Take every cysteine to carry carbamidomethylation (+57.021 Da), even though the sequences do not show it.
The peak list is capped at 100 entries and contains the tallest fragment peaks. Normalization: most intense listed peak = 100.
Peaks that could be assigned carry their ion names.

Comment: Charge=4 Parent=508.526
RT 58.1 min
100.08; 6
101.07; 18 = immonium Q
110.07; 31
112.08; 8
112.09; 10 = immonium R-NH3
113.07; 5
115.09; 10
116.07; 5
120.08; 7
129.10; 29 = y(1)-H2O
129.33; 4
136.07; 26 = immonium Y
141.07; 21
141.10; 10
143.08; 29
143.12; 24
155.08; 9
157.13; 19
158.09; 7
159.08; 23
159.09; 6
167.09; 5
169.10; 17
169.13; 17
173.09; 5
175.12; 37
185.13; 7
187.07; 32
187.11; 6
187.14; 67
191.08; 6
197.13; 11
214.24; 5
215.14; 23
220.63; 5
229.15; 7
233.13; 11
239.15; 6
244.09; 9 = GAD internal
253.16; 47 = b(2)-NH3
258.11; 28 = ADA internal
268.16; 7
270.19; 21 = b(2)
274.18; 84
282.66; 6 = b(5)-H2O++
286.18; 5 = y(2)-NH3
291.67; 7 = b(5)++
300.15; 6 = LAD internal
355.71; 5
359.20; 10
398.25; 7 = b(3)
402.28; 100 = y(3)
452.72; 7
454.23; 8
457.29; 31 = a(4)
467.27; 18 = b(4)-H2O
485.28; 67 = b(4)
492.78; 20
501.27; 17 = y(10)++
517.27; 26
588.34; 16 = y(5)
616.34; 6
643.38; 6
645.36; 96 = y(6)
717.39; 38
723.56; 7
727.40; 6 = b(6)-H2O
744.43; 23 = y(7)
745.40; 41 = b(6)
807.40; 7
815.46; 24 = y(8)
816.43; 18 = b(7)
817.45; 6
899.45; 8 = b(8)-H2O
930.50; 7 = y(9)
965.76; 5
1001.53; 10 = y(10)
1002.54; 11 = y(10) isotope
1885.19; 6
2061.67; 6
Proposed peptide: LRQSPYATLADAVGADVRK
Confidence in the match: 99%
Bonds covered: 13 of 18
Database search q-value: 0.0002
Protein's organism: Streptomyces coelicolor
Observed mass: 2030.075 Da
Residues whose order the peaks leave open: L1-R2, T8-L9, A15-D16, V17-K19

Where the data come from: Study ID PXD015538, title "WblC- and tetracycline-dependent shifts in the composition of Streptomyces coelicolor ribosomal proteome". The sample comes from Streptomyces coelicolor A3(2). The sample: strain: A3(2); material: 70S ribosome fraction; genotype: wild type; treatment: untreated. Digestion of the proteins employed trypsin. Instrument: Q Exactive; fragmentation: HCD.